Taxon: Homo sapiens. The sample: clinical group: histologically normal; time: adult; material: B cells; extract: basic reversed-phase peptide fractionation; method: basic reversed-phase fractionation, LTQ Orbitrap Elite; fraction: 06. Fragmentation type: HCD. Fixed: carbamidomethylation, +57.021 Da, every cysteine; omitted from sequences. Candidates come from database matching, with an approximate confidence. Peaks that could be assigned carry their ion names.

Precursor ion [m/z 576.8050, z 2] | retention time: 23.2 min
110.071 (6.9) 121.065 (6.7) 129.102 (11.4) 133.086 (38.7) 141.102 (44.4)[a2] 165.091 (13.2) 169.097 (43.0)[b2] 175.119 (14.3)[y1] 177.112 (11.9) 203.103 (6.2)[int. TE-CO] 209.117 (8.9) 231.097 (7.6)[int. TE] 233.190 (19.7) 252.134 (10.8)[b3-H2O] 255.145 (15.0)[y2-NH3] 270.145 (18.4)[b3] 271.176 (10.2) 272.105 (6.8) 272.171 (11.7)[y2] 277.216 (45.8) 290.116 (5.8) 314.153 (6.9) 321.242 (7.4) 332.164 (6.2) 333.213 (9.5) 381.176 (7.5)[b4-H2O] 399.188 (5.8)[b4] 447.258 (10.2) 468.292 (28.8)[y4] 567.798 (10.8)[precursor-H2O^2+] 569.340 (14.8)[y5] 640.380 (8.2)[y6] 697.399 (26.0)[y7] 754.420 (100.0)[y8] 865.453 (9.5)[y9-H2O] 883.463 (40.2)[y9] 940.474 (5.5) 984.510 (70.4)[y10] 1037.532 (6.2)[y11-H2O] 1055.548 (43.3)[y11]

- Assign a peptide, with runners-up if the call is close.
    PATEGGATPVPR 99%

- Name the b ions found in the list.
  b2, b3 and b4.